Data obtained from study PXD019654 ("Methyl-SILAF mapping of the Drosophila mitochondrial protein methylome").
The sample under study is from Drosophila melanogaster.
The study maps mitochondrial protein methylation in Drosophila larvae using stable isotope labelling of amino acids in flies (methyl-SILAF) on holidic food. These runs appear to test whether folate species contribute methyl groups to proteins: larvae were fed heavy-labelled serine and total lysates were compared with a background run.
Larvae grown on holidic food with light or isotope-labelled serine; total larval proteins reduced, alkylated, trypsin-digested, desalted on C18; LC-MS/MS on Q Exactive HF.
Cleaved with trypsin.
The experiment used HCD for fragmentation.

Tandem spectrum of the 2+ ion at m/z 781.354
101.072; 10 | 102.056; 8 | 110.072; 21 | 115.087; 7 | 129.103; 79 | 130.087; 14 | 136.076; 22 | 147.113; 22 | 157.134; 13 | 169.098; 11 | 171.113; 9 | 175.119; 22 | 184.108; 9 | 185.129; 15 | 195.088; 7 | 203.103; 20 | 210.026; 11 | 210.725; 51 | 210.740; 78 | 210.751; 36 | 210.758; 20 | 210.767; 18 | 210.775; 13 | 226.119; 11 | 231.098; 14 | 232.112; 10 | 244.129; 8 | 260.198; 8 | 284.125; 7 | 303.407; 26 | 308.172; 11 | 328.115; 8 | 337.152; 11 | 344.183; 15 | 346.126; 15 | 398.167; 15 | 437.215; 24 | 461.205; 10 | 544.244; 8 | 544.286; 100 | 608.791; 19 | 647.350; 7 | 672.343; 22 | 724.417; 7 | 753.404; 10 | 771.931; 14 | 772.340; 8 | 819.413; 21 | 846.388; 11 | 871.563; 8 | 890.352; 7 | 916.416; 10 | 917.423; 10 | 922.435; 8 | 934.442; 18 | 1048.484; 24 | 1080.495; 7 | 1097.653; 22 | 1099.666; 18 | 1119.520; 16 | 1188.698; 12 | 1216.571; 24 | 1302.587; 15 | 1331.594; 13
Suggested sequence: TEDPANDFQPNTGR (confident)
Mods: none; Molecular formula: C64H96N20O26; Intensity explained: 35%; Backbone bonds with an ion: 9 of 13; From protein: Pyruvate carboxylase (Pcb, Q0E9E2); Position in protein: 382-395; Taxon: Drosophila melanogaster; Peptide ends: one end was not made by the enzyme; Order not shown by the fragments: T1-E2, P10-G13
Labelled peaks: y1 at 175.119, y5 at 544.286, y6 at 672.343, y7 at 819.413, y8 at 934.442, y9 at 1048.484, y10 at 1119.520, y11 at 1216.571, y11(2+) at 608.791, y12 at 1331.594, b2 at 231.098, b3 at 346.126, b8 at 890.352, y8-NH3 at 917.423, b3-H2O at 328.115, a2 at 203.103, parent-H2O(2+) at 772.340, int DPA at 284.125, int DPAN at 398.167, imm Q at 101.072, imm E at 102.056